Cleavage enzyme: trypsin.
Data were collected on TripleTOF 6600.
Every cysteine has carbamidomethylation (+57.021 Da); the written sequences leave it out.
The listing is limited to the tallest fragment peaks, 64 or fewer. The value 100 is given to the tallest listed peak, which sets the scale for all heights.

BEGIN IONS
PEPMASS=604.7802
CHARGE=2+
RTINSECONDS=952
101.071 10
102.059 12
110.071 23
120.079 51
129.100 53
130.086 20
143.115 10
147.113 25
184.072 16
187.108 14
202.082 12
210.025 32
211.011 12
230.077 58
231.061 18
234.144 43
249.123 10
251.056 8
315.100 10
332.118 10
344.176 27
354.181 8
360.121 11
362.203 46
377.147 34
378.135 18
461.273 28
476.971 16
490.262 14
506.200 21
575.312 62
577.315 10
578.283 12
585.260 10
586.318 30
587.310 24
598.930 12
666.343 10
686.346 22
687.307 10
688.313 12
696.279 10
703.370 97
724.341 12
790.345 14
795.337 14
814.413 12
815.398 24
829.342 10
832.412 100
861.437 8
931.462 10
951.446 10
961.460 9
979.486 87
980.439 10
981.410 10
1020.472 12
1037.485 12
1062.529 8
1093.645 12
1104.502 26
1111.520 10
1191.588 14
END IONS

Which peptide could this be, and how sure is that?
1) NDFEQNVQSK (very strong)

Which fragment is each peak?
147.11 y1 +K, 234.14 y2 +S, 362.20 y3 +Q, 461.27 y4 +V, 575.31 y5 +N, 703.37 y6 +Q, 832.41 y7 +E, 979.49 y8 +F, 230.08 b2 +ND, 377.15 b3 +F, 129.10 y1-18, 130.09 y1-17, 686.35 y6-17, 814.41 y7-18, 815.40 y7-17, 961.46 y8-18, 360.12 b3-17, 829.34 b7-18, 202.08 a2, 101.07 Imm-Q, 120.08 Imm-F

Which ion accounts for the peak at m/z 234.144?
m/z 234.144 is identified as y2, representing the last 2 residues (SK), charge 1+.

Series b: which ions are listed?
b2 and b3.

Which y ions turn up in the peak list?
y1, y2, y3, y4, y5, y6, y7 and y8.